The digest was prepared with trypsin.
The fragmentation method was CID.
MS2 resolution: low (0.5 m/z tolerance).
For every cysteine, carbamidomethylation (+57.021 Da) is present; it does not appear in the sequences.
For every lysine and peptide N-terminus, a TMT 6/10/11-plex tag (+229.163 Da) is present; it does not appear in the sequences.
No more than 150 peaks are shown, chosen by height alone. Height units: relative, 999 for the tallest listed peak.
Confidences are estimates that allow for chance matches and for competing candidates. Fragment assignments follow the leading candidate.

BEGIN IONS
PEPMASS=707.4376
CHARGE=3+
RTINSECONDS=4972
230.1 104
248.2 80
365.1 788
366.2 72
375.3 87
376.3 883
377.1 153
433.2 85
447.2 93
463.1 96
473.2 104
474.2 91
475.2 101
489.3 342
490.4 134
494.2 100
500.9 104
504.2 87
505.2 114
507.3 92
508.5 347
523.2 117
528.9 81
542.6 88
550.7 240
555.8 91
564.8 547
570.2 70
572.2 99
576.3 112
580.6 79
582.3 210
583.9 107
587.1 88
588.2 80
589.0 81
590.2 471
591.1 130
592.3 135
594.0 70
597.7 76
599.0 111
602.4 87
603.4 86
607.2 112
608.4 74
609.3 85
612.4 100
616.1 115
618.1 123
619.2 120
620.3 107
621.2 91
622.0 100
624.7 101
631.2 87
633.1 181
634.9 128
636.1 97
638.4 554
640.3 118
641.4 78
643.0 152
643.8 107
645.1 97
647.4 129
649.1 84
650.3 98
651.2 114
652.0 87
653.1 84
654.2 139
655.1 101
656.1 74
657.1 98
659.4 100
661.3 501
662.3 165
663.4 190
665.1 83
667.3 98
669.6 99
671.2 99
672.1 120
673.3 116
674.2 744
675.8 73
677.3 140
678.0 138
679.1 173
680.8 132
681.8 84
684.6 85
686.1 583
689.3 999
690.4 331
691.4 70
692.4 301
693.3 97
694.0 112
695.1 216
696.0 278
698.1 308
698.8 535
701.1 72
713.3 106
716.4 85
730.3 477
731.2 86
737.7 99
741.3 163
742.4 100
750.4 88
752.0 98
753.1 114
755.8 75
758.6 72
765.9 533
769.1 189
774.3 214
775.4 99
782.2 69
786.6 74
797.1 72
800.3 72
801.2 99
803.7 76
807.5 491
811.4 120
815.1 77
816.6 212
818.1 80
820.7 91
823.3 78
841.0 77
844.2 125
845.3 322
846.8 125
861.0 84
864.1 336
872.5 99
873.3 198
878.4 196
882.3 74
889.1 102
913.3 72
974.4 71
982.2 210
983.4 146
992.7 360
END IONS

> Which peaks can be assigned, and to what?
mz,ion
376.3,y1
674.2,b10^2+
638.4,b9^2+
564.8,b8^2+
765.9,b12^2+
661.3,y4
730.3,b11^2+
590.2,y3
992.7,y7
508.5,b7^2+
489.3,y2
845.3,y6
774.3,y5
816.6,b13^2+
878.4,b6
662.3,y4 isotope
741.3,b5
377.1,y1 isotope
490.4,y2 isotope
591.1,y3 isotope
622.0,y9^2+
742.4,b5 isotope
775.4,y5 isotope
861.0,y13^2+
974.4,y7-H2O

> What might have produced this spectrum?
1. IGLVEHHLFALATLK 0.99

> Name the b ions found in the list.
b5, b6, b7, b8, b9, b10, b11, b12 and b13.